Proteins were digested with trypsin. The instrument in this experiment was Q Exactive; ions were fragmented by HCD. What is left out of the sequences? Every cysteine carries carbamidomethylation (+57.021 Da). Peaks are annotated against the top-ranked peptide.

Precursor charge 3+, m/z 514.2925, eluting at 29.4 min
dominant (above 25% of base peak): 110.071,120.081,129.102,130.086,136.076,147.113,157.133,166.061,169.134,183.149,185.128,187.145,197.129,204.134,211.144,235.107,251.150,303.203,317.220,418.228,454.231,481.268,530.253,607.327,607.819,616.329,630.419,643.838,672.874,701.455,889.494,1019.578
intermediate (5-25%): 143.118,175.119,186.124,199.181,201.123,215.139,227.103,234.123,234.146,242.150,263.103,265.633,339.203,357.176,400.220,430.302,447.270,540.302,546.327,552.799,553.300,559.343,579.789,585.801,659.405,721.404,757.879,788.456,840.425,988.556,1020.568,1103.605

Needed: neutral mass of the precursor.
Result 1539.856 Da; calc: (m/z − 1.00728) × 3.

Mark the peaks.
- y1-H2O, 129.102
- y1-NH3, 130.086
- y1, 147.113
- a2, 169.134
- b2, 197.129
- y3, 303.203
- internal-PLQ, 339.203
- internal-LQD, 357.176
- y4-H2O, 400.220
- y4, 418.228
- internal-PLQD, 454.231
- y13^3+, 481.268
- y5, 546.327
- b5, 553.300
- y11-H2O^2+, 607.327
- y11-NH3^2+, 607.819
- y11^2+, 616.329
- y6, 659.405
- y12^2+, 672.874
- y13^2+, 721.404
- y7, 788.456
- y8, 889.494
- y9, 988.556
- y10, 1103.605

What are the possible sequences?
VPLQDVTELKN[Deamidated]GVK - secure, 98%